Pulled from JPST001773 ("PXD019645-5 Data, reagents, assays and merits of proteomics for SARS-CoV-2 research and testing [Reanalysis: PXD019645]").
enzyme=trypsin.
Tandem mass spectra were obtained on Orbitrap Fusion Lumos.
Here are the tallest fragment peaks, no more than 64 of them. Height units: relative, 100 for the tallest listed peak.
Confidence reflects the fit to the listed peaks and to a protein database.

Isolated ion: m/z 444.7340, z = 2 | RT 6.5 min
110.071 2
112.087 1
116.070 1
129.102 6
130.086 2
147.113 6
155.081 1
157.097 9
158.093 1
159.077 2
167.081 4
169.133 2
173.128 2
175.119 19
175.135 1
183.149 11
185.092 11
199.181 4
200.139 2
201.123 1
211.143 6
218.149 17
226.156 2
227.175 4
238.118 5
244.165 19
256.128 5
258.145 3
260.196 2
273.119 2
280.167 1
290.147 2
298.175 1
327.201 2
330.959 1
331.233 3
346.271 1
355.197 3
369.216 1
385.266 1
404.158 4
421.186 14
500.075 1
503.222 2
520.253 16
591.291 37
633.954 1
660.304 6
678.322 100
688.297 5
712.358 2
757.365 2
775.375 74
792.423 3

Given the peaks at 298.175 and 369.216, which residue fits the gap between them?
Spacing 71.041 -> alanine (A), residue mass 71.037.

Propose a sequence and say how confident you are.
LPSAVMDR
Confidence: 99%

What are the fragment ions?
175.119	y1
290.147	y2
421.186	y3
520.253	y4
591.291	y5
678.322	y6
775.375	y7
211.143	b2
298.175	b3
369.216	b4
158.093	y1-NH3
273.119	y2-NH3
404.158	y3-NH3
503.222	y4-NH3
757.365	y7-H2O
280.167	b3-H2O
183.149	a2
157.097	internal PS-CO
159.077	internal SA
167.081	internal PS-H2O
185.092	internal PS
238.118	internal PSA-H2O
256.128	internal PSA
258.145	internal SAV
355.197	internal PSAV
112.087	R-NH3 immonium

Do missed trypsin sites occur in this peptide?
The peptide contains none.